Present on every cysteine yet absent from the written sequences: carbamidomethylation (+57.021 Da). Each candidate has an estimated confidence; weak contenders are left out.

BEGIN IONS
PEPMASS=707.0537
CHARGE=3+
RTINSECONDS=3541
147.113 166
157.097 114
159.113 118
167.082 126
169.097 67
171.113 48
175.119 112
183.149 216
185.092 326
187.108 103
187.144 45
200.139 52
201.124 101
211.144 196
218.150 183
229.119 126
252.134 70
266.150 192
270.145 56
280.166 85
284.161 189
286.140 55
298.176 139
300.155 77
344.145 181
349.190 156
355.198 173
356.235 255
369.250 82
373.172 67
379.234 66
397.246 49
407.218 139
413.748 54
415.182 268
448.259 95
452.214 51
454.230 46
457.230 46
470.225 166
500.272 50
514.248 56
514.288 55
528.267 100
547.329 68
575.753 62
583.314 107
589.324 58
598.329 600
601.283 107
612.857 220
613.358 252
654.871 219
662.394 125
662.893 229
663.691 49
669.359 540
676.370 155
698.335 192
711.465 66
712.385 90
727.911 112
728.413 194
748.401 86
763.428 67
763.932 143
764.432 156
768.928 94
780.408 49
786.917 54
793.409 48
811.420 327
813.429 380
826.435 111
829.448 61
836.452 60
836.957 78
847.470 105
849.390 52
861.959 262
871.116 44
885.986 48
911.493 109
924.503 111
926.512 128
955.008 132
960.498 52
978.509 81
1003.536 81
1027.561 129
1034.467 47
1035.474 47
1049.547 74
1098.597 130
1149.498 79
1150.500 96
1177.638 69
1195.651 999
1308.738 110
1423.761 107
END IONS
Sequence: IPSVADLDLPATLHEVVMAK
Confidence: firm, 99%
PTMs: none
Share of listed intensity explained: 73%
Backbone bonds with an ion: 19 of 19
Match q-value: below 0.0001
Protein match: PilT/PilU family type 4a pilus ATPase (pilU, Q0K743)
Residues: 111-130
Taxon: Cupriavidus necator
Peak assignments: 147.113 y1, 218.150 y2, 349.190 y3, 448.259 y4, 547.329 y5, 676.370 y6, 813.429 y7, 407.218 y7(2+), 926.512 y8, 1027.561 y9, 514.288 y9(2+), 1098.597 y10, 1195.651 y11, 598.329 y11(2+), 1308.738 y12, 654.871 y12(2+), 1423.761 y13, 712.385 y13(2+), 768.928 y14(2+), 826.435 y15(2+), 861.959 y16(2+), 911.493 y17(2+), 955.008 y18(2+), 1003.536 y19(2+), 669.359 y19(3+), 211.144 b2, 298.176 b3, 397.246 b4, 583.314 b6, 811.420 b8, 924.503 b9, 786.917 b15(2+), 836.452 b16(2+), 885.986 b17(2+), 200.139 y2-H2O, 201.124 y2-NH3, 1177.638 y11-H2O, 589.324 y11-H2O(2+), 280.166 b3-H2O, 379.234 b4-H2O, 793.409 b8-H2O, 183.149 a2, 369.250 a4, 157.097 int PS-CO, 159.113 int SV-CO, 167.082 int PS-H2O, 169.097 int PA, 171.113 int VA, 185.092 int PS, 187.108 int SV, 229.119 int DL, 252.134 int PAT-H2O, 266.150 int PSV-H2O, 270.145 int PAT, 284.161 int PSV, 286.140 int VAD, 300.155 int ADL, 344.145 int DLD, 355.198 int PSVA, 373.172 int SVAD, 415.182 int ADLD, 457.230 int DLDL, 470.225 int PSVAD, 836.957 b16(2+)+i

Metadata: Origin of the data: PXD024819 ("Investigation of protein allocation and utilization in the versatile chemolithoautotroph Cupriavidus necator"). This sample is of Cupriavidus necator H16 origin. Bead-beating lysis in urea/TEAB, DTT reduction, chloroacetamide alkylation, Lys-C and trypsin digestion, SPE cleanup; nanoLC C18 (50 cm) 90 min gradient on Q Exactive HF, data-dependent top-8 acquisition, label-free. Recorded for this sample: strain: H16 (DSM 428); genome: GCA_000009285.2; material: whole cells; setting: chemostat steady state; medium: minimal medium, ammonium limitation (fructose carbon source); dilution rate: 0.25 per hour. The digestion used trypsin. MS/MS on Q Exactive HF, fragmentation by HCD.